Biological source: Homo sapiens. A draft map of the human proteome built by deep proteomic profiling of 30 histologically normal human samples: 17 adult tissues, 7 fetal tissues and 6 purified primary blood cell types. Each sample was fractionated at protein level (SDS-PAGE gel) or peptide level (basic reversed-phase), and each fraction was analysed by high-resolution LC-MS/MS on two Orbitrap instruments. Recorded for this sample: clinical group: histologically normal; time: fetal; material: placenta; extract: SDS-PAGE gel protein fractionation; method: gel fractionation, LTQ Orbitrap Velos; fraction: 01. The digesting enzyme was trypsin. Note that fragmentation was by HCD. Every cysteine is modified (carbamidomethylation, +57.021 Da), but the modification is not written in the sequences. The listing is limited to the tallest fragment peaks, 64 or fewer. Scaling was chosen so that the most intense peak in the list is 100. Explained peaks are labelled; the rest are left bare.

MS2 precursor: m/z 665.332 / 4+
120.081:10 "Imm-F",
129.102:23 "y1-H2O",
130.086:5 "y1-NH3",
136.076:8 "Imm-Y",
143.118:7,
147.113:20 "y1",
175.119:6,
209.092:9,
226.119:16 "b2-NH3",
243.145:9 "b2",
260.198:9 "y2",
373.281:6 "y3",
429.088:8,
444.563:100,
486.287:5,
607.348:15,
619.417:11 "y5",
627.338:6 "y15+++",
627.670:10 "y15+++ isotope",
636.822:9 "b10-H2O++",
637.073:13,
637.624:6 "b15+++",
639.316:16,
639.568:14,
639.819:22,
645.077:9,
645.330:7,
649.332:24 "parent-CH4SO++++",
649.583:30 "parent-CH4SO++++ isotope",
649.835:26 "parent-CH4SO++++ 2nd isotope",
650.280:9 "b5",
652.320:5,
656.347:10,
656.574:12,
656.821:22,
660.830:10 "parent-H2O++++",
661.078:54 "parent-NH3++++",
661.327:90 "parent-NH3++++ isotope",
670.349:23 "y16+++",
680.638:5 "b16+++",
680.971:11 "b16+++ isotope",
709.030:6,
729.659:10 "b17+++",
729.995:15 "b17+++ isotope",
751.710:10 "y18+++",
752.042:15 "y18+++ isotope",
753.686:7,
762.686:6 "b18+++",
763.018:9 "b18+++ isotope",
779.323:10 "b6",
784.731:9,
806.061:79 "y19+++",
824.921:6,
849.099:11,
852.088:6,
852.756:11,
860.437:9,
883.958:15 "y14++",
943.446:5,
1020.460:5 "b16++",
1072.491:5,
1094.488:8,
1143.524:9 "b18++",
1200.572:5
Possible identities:
#1 NKYEDEINKRTEM(ox)ENEFVLIK (prob. 99%)
Monoisotopic mass: 2657.3007 Da
Intensity explained: 63%
Bonds covered: 11 of 20
From protein: Keratin, type II cytoskeletal 8 (KRT8, P05787)
Organism: Homo sapiens
Order taken from the database: N1-K2, E4-D5, N8-N15